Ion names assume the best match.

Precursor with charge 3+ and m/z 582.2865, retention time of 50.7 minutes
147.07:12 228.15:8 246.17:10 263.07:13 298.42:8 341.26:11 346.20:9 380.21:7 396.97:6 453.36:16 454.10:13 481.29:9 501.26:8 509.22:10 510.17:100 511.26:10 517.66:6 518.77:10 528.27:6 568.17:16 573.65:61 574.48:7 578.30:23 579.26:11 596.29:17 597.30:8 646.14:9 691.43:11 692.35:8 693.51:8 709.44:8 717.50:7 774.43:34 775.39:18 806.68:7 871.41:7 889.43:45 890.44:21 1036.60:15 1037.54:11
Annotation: 889.43 is y8, 774.43 is y7, 578.30 is b5-18, 890.44 is y8 iso1, 775.39 is y7 iso1, 596.29 is b5, 1036.60 is y9, 147.07 is y1, 341.26 is y3-18, 1037.54 is y9 iso1, 579.26 is b5-18 iso1, 691.43 is b6-18 or y12-18^2, 509.22 is b4, 518.77 is y9^2, 246.17 is y2, 346.20 is b3, 481.29 is a4, 228.15 is y2-18, 597.30 is b5 iso1, 709.44 is b6, 717.50 is y6, 871.41 is y8-18
Best candidate: PTFYSIFDGDNEIVK (secure, 99%)
Theoretical neutral mass: 1743.8356 Da; Precursor error: +1.2 ppm; Matched intensity: 50%; Bonds covered: 9 of 14; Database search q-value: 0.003; Source protein: S-layer domain protein (Ccel_3397, B8I1Q0); Position in protein: 356-370; Taxon: Ruminiclostridium cellulolyticum; Observed mass: 1743.838 Da; Residues whose order the peaks leave open: P1-F3, D10-I13

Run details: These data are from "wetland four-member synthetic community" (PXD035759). Experimental condition: organism: Ruminiclostridium cellulolyticum + Desulfovibrio vulgaris + Methanospirillum hungatei + Methanosaeta concilii; strain: H10 + Hildenborough + JF-1 + GP6; material: cells (quad-culture cell pellet); medium: modified VM medium with 10 g/L cellulose. Digest: trypsin. The instrument was LTQ Orbitrap Elite, and the fragmentation method was HCD. Expect fragment mass errors of up to 0.5 m/z.